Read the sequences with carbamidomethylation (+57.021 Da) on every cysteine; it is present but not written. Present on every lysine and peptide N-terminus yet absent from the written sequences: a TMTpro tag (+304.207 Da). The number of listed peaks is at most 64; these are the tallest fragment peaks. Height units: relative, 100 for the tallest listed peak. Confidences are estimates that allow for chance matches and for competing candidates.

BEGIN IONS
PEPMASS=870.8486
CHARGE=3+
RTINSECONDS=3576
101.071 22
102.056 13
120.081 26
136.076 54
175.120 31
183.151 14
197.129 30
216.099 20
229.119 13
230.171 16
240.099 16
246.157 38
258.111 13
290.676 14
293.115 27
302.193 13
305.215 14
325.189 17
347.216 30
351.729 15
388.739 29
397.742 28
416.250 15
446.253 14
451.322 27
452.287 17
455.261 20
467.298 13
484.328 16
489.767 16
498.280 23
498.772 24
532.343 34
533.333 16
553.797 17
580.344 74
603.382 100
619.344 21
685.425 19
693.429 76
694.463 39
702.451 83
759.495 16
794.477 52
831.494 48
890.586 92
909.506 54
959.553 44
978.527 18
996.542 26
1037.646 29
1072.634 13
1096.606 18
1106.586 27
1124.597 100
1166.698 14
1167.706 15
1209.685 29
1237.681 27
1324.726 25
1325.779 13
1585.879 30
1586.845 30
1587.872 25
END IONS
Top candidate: NLAVEQLTLSAEFPVPLPVLR, confident, 99%
Molecular formula: C115[13C]7H201N27[15N]2O33; Monoisotopic mass: 2609.5117 Da; Bonds covered: 11 of 20; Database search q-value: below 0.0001; Source protein: Large ribosomal subunit protein mL44 (Mrpl44, Q9CY73); Residues: 172-192; Species: Mus musculus; Precursor neutral mass: 2609.524 Da; Residues whose order the peaks leave open: N1-L2, T8-A11, E12-F13, P14-V15, P16-L17, P18-L20
Peak assignments: 603.38: b3, 890.59: y8, 702.45: b4, 831.49: b5, 959.55: b6, 694.46: y6, 532.34: b2, 175.12: y1, 120.08: F immonium, 101.07: Q immonium, 685.43: b4-NH3, 484.33: y4, 1167.71: y10 isotope, 1166.70: y10, 305.22: whole tag, 467.30: y4-NH3, 102.06: E immonium, 1072.63: b7

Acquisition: Species of origin: Mus musculus. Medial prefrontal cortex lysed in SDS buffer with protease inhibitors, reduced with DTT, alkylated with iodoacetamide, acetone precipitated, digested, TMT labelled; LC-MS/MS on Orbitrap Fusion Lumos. Experimental condition: material: medial prefrontal cortex. The protein sample was treated with trypsin for digestion. The mass spectrometer was Orbitrap Fusion Lumos.